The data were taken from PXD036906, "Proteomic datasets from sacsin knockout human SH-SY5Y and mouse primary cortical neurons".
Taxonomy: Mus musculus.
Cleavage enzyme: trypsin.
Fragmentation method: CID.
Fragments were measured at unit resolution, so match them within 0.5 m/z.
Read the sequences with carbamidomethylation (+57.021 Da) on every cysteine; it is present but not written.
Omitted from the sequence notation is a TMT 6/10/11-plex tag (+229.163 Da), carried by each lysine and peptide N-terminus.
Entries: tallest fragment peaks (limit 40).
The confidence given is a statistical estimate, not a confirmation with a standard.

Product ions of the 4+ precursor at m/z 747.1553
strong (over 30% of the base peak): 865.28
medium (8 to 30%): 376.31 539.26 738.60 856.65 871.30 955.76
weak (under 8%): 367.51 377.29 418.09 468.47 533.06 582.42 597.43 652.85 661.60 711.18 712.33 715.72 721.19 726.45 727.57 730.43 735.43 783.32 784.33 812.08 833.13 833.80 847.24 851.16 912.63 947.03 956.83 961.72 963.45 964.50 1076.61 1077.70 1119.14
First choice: FNPFDLISDSEAVQEETTKK
Conf.: 99%
Mods: only the fixed ones; Formula: C125[13C]12H216N27[15N]3O43; Theoretical neutral mass: 2984.5951 Da; Precursor mass error: -1.0 ppm; Backbone bonds with an ion: 6 of 19; Source protein: Protein piccolo (Pclo, Q9QYX7)
Peaks accounted for: [(376.31, "y_1"), (539.26, "b_7^2+"), (955.76, "y_13^2+"), (735.43, "b_4"), (597.43, "y_6^2+"), (963.45, "b_6"), (961.72, "b_15^2+")]